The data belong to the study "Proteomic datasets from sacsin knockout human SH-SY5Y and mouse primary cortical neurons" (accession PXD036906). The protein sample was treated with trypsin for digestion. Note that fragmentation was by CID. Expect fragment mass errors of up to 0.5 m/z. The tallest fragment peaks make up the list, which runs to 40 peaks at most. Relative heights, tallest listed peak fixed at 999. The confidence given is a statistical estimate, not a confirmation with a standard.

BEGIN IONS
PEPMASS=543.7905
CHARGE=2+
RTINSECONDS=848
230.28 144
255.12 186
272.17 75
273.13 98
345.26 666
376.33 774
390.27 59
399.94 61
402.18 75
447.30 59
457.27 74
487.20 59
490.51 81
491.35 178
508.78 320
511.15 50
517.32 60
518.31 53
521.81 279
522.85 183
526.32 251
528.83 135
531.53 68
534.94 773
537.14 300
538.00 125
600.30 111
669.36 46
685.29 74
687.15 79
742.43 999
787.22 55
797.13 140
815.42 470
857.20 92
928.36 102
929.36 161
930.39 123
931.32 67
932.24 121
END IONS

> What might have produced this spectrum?
(tmt)-DGPTSQPR
Reliability: 99%

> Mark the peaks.
742.43 y7, 534.94 parent-18^2, 345.26 b1, 815.42 b6, 255.12 y2-17, 600.30 b4, 402.18 b2, 272.17 y2, 685.29 y6, 487.20 y4, 669.36 b5-18